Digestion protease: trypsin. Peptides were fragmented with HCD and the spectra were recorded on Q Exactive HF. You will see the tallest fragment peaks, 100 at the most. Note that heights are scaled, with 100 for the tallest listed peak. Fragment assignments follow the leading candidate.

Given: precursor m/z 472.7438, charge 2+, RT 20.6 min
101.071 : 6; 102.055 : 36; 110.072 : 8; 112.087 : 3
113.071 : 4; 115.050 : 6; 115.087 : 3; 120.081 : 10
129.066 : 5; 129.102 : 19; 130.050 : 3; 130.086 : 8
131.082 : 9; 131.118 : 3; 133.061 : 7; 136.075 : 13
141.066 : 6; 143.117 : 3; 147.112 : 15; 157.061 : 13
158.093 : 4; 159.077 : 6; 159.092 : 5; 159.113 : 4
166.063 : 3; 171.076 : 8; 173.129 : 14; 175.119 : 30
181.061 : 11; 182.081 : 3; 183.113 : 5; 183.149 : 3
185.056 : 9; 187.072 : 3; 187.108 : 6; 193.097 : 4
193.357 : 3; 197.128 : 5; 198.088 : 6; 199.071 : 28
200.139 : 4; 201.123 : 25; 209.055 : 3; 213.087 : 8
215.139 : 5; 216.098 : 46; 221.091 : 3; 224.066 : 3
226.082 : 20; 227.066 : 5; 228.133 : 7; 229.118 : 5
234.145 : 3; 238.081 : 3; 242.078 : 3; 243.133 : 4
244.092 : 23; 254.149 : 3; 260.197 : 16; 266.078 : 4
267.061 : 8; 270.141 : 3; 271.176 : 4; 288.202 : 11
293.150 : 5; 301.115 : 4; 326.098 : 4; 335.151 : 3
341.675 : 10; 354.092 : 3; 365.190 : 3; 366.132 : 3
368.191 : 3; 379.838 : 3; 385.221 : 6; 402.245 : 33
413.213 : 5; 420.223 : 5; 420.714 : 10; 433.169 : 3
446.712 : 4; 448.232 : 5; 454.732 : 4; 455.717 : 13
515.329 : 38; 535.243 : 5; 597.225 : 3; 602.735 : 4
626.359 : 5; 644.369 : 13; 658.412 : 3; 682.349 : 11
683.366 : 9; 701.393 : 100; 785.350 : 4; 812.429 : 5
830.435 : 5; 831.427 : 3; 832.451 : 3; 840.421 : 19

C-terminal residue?
The residue is arginine (R).

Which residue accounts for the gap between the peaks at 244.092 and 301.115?
Gap of 57.023 observed, consistent with residue mass 57.021 for glycine (G).

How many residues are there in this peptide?
Length: 8 residues.

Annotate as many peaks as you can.
175.12 [y1]; 288.20 [y2]; 402.25 [y3]; 515.33 [y4]; 644.37 [y5]; 701.39 [y6]; 830.44 [y7]; 244.09 [b2]; 301.12 [b3]; 158.09 [y1-NH3]; 271.18 [y2-NH3]; 385.22 [y3-NH3]; 626.36 [y5-H2O]; 812.43 [y7-H2O]; 226.08 [b2-H2O]; 227.07 [b2-NH3]; 216.10 [a2]; 102.06 [imm. E]; 112.09 [imm. R-NH3]

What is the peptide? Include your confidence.
NEGEINLR
Estimated probability: 0.99

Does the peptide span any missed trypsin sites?
It has none.